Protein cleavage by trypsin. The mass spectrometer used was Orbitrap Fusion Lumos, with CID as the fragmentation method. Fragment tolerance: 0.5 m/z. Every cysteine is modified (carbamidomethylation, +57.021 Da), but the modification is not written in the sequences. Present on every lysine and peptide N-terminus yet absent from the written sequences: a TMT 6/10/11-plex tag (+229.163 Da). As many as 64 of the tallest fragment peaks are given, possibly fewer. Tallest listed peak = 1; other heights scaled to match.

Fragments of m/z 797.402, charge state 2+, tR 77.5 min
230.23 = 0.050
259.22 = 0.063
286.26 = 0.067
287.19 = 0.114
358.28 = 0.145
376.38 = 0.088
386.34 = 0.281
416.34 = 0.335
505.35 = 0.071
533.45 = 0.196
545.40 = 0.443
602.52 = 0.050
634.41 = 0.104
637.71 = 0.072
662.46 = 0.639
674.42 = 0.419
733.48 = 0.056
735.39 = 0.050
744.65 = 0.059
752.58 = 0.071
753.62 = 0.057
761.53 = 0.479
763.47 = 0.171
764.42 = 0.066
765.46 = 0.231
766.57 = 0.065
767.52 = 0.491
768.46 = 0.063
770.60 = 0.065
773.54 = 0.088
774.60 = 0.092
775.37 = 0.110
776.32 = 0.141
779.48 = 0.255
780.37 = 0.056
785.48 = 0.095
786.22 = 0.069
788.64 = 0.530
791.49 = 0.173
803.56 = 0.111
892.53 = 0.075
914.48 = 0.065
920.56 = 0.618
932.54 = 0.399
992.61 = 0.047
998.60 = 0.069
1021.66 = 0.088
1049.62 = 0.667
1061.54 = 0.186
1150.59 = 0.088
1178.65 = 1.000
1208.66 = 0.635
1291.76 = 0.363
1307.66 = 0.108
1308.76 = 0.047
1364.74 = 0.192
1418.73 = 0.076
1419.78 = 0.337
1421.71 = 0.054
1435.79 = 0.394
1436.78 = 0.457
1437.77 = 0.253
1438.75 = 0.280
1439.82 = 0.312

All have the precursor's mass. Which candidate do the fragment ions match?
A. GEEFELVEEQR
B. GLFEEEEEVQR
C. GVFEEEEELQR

C fits best. Totals of matched b and y ions: 9 for A, 4 for B and 18 for C.

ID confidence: firm, 99%
Peak identities: 416.34 = y3+, 545.40 = y4+, 674.42 = y5+, 803.56 = y6+, 932.54 = y7+, 1061.54 = y8+, 1208.66 = y9+, 1307.66 = y10+, 287.19 = b1+, 386.34 = b2+, 533.45 = b3+, 662.46 = b4+, 791.49 = b5+, 920.56 = b6+, 1049.62 = b7+, 1178.65 = b8+, 1291.76 = b9+, 1419.78 = b10+, 286.26 = y2-NH3+, 785.48 = y6-H2O+, 914.48 = y7-H2O+, 773.54 = b5-H2O+, 259.22 = a1+, 358.28 = a2+, 505.35 = a3+, 634.41 = a4+, 763.47 = a5+, 892.53 = a6+, 1150.59 = a8+, 788.64 = precursor-H2O++, 1308.76 = y10+ isotope